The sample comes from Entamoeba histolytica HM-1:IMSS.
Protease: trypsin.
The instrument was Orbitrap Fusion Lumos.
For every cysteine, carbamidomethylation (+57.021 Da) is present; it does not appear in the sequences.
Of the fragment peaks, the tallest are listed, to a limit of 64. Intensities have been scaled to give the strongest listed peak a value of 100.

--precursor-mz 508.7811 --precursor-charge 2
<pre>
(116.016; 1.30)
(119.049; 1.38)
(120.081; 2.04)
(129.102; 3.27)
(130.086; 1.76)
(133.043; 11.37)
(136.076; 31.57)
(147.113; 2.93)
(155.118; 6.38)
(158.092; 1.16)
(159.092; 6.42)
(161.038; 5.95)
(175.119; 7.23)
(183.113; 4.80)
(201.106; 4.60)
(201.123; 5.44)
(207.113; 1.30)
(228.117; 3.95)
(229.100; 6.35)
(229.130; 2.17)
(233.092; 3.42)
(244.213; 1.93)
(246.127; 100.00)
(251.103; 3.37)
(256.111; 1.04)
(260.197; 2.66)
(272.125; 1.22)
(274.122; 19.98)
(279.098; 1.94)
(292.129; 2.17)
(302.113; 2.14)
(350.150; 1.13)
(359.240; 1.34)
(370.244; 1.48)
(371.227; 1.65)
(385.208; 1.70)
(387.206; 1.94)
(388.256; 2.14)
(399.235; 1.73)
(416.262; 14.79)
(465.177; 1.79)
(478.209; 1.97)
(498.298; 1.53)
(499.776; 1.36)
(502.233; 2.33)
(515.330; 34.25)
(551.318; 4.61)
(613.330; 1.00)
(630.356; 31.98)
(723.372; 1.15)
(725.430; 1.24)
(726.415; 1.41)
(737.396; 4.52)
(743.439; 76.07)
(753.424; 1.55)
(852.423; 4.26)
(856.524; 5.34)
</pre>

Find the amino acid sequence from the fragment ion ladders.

The uncharged mass of the precursor at m/z 508.7811 (2+) is 1015.548 Da.

Series: y; read from: C-terminus; start: water plus a proton (19.018):
y1 175.119: +156.101 = R
y3 359.240: +184.121 = a mass that would fit A + L/I
y4 416.262: +57.022 = G
y5 515.330: +99.068 = V
y6 630.356: +115.026 = D
y7 743.439: +113.083 = L/I
y8 856.524: +113.085 = L/I
Last y ion to MH+: 160.03 = C(+57.02)

b ions: N-terminus first, starting mass one proton (1.007):
b2 274.122: +273.115 = a mass that would fit C(+57.02) + L/I, or S + W
b3 387.206: +113.084 = L/I
b4 502.233: +115.027 = D

Putting the steps together: CLLDVG<gap 184.121>R. This is not a full sequence. Leu and Ile weigh the same, so both are written L.

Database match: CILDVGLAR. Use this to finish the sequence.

LA accounts for the 184.121 gap (calc. 184.121).
Peptide mass: 1015.548 Da (calculated).

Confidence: 99%
Peak annotations:
| m/z | ion |
|---|---|
| 246.127 | a2 |
| 743.439 | y7 |
| 515.330 | y5 |
| 630.356 | y6 |
| 274.122 | b2 |
| 416.262 | y4 |
| 133.043 | a1 |
| 175.119 | y1 |
| 856.524 | y8 |
| 502.233 | b4 |
| 229.130 | y2-NH3 |
| 387.206 | b3 |
| 399.235 | y4-NH3 |
| 385.208 | int LDVG |
| 498.298 | y5-NH3 |
| 726.415 | y7-NH3 |
| 499.776 | parent-H2O(2+) |
| 359.240 | y3 |
| 725.430 | y7-H2O |
| 272.125 | int DVG |
| 158.092 | y1-NH3 |
| 256.111 | b2-H2O |
| 613.330 | y6-NH3 |